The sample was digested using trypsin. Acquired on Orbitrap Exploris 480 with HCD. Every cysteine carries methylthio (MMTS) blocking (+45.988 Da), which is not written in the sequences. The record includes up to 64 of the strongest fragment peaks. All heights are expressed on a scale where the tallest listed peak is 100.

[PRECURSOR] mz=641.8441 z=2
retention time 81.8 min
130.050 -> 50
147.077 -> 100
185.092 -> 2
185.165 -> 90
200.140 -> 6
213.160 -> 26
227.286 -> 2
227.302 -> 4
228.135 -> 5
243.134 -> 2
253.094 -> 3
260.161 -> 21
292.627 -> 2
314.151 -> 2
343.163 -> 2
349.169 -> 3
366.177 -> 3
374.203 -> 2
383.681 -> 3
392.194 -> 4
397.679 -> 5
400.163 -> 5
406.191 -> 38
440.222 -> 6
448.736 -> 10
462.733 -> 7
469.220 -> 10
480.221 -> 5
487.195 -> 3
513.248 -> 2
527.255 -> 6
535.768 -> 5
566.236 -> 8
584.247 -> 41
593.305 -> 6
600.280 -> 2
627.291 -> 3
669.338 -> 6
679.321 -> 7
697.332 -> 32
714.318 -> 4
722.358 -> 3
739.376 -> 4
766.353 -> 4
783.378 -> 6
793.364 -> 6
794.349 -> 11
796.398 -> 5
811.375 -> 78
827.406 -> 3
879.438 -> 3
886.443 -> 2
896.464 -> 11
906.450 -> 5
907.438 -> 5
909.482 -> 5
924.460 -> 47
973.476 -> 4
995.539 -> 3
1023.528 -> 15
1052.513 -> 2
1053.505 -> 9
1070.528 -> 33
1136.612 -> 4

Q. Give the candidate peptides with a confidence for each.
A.
1. VLPSFHDINIQ (secure, 99%)

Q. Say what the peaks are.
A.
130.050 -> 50 y1-NH3
147.077 -> 100 y1
185.092 -> 2 int(PS)
185.165 -> 90 a2
200.140 -> 6 int(IN-CO)
213.160 -> 26 b2
227.286 -> 2 n/a
227.302 -> 4 n/a
228.135 -> 5 int(IN)
243.134 -> 2 y2-NH3
253.094 -> 3 int(HD)
260.161 -> 21 y2
292.627 -> 2 n/a
314.151 -> 2 n/a
343.163 -> 2 int(DIN)
349.169 -> 3 n/a
366.177 -> 3 int(HDI)
374.203 -> 2 y3
383.681 -> 3 n/a
392.194 -> 4 n/a
397.679 -> 5 n/a
400.163 -> 5 int(FHD)
406.191 -> 38 n/a
440.222 -> 6 n/a
448.736 -> 10 n/a
462.733 -> 7 n/a
469.220 -> 10 int(PSFH)
480.221 -> 5 int(HDIN)
487.195 -> 3 int(SFHD)
513.248 -> 2 int(FHDI)
527.255 -> 6 y9-NH3++
535.768 -> 5 y9++
566.236 -> 8 n/a
584.247 -> 41 int(PSFHD)
593.305 -> 6 n/a
600.280 -> 2 n/a
627.291 -> 3 n/a
669.338 -> 6 n/a
679.321 -> 7 n/a
697.332 -> 32 int(PSFHDI)
714.318 -> 4 n/a
722.358 -> 3 n/a
739.376 -> 4 y6
766.353 -> 4 n/a
783.378 -> 6 n/a
793.364 -> 6 n/a
794.349 -> 11 n/a
796.398 -> 5 b7
811.375 -> 78 n/a
827.406 -> 3 n/a
879.438 -> 3 n/a
886.443 -> 2 y7
896.464 -> 11 n/a
906.450 -> 5 n/a
907.438 -> 5 n/a
909.482 -> 5 b8
924.460 -> 47 n/a
973.476 -> 4 y8
995.539 -> 3 a9
1023.528 -> 15 b9
1052.513 -> 2 y9-H2O
1053.505 -> 9 y9-NH3
1070.528 -> 33 y9
1136.612 -> 4 b10